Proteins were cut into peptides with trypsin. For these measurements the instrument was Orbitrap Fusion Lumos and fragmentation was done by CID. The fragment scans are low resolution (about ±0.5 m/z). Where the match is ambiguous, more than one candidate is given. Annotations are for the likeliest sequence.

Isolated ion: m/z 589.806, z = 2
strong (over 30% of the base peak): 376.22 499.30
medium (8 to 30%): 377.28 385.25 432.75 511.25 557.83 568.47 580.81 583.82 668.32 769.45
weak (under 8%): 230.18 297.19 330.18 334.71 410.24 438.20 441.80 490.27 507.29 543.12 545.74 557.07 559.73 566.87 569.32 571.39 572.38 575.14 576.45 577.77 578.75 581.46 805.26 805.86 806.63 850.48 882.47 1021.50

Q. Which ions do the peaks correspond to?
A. y2 297.19, b5-H2O++ 376.22, b5++ 385.25, b6-H2O++ 432.75, b2 438.20, b7++ 499.30, y4 511.25, b3 569.32, parent-H2O++ 580.81, b4 668.32, b5 769.45, b6 882.47

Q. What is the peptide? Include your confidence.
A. [TMT6plex]-AHMVTLDY, probability 99%

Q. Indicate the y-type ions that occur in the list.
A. y2 and y4.

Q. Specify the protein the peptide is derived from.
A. Glycine N-methyltransferase (Gnmt, P13255), residues 214 to 221.

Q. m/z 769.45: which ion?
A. You are looking at b5 at m/z 769.45, which corresponds to the first 5 residues (AHMVT), charge 1+.

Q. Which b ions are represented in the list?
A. b2, b3, b4, b5, b6 and b7.